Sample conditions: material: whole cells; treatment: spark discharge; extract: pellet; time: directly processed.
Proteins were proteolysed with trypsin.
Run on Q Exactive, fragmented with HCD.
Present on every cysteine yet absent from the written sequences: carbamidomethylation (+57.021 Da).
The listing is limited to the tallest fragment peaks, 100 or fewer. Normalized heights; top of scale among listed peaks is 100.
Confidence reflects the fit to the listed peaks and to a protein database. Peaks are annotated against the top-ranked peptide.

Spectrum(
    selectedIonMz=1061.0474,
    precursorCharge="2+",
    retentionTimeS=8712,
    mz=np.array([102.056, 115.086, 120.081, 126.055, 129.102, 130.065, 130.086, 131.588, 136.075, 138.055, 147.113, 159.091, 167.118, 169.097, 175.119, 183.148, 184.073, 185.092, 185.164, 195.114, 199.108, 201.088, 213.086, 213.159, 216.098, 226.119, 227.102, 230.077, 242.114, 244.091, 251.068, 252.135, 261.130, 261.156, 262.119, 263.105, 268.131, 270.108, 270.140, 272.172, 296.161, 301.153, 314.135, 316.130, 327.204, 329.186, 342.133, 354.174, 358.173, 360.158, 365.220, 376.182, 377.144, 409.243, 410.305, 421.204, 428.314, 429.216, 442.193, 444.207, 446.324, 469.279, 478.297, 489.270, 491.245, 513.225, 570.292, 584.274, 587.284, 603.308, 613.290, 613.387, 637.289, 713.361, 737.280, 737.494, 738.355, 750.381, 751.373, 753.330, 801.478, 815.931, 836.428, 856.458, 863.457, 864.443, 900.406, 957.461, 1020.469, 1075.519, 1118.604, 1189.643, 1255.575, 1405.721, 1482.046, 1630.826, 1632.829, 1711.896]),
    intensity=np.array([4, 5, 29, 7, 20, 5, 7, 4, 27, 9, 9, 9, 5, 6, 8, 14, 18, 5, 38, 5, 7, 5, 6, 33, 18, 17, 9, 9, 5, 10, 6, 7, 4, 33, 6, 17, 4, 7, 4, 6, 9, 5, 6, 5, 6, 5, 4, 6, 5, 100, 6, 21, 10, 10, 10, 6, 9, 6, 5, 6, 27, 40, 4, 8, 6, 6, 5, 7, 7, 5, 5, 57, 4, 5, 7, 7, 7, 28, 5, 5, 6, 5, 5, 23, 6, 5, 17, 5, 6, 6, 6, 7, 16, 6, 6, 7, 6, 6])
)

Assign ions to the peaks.
185.164 -> a2; 213.159 -> b2; 261.156 -> y2; 120.081 -> immonium F; 750.381 -> y6; 136.075 -> immonium Y; 376.182 -> y3; 129.102 -> y1-H2O; 147.113 -> y1; 489.270 -> y4; 130.086 -> y1-NH3; 1189.643 -> y11; 1630.826 -> y15; 863.457 -> y7; 1118.604 -> y10; 1632.829 -> b15; 491.245 -> b4; 314.135 -> internal PES; 327.204 -> internal AAAL; 603.308 -> y5; 570.292 -> b5-H2O; 815.931 -> y15^2; 442.193 -> internal PESQ; 358.173 -> y3-H2O; 864.443 -> y16-H2O^2; 102.056 -> immonium E

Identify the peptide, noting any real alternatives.
LVYDPESQAAALIFNIN[+0.9840]NK (prob. 0.95)

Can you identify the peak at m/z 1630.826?
That's y15 at m/z 1630.826, in other words the last 15 residues (PESQAAALIFNINNK), charge 1+.

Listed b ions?
b2, b4 and b15.

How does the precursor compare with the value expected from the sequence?
The error is +0.6 ppm relative to the theoretical m/z of 1061.0468.